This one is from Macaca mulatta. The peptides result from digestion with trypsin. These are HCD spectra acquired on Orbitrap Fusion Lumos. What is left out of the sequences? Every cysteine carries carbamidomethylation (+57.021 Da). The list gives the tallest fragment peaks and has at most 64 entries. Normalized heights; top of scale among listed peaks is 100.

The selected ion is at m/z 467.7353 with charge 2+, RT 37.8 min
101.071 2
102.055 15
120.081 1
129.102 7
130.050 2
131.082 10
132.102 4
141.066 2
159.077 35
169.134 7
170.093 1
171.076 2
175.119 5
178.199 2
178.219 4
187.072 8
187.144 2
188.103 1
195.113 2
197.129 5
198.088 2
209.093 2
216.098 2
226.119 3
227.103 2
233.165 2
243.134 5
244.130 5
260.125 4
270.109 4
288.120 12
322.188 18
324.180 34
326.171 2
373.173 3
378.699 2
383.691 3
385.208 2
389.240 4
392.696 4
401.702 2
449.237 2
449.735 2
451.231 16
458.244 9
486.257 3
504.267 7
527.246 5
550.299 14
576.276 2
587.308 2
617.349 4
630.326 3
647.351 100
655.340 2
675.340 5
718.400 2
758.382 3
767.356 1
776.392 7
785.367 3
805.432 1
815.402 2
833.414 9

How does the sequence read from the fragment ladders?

The precursor has m/z 467.7353 and charge 2+, which gives a neutral mass of 933.456 Da.

y ions: C-terminus first, starting mass water plus a proton (19.018):
y1 175.119: +156.101 = R
y2 322.188: +147.069 = F
y3 451.231: +129.043 = E
y4 550.299: +99.068 = V
y5 647.351: +97.052 = P
y6 776.392: +129.041 = E
y7 833.414: +57.022 = G
Gap between the last y ion and the whole peptide (MH+): 101.05 = T

From the N-terminus, the b series, with one proton (1.007) as its origin:
b2 159.077: +158.070 = possibly A + S, or G + T
b3 288.120: +129.043 = E

The assignment is TGEPVEFR, and calculation gives its mass as 933.456 Da.

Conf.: very strong
Assignments:
m/z 102.06: E immonium
m/z 120.08: F immonium
m/z 131.08: a2+
m/z 141.07: b2-H2O+
m/z 159.08: b2+
m/z 169.13: internal-PV-CO
m/z 175.12: y1+
m/z 187.07: internal-GE
m/z 197.13: internal-PV
m/z 209.09: internal-EP-H2O
m/z 227.10: internal-EP
m/z 260.13: a3+
m/z 270.11: b3-H2O+
m/z 288.12: b3+
m/z 322.19: y2+
m/z 324.18: y5++
m/z 326.17: internal-EPV
m/z 451.23: y3+
m/z 550.30: y4+
m/z 630.33: y5-NH3+
m/z 647.35: y5+
m/z 758.38: y6-H2O+
m/z 776.39: y6+
m/z 815.40: y7-H2O+
m/z 833.41: y7+